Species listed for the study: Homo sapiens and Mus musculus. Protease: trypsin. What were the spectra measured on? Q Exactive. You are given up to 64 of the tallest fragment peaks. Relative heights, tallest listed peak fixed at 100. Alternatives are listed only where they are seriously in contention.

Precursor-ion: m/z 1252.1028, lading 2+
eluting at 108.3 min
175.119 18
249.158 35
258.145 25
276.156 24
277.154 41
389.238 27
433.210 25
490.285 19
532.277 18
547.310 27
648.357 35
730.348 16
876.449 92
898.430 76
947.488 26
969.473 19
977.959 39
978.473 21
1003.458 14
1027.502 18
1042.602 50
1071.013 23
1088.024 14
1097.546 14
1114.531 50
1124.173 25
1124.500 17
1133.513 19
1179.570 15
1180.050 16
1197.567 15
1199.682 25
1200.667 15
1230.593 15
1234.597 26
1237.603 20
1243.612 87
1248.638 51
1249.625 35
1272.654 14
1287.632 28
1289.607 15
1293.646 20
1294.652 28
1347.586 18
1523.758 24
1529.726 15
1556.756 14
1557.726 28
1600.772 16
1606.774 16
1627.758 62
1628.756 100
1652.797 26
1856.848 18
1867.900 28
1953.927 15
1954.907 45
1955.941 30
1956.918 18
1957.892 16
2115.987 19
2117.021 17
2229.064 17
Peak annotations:
  276.156 y2
  389.238 y3
  490.285 y4
  547.310 y5
  648.357 y6
  876.449 y8
  947.488 y9
  1953.927 y19
  277.154 b2
  1627.758 b16
  1956.918 b19
  258.145 y2-H2O
  433.210 b4-H2O
  532.277 b5-H2O
  249.158 a2
  1628.756 b16 13C
Proposed sequence: YLSSVSSQETQGGPLAPMTGTIEK plus a sodium ion in place of a proton (+21.982 Da), site not determined - 40%; another sequence or form - 60%
Neutral mass: 2502.191 Da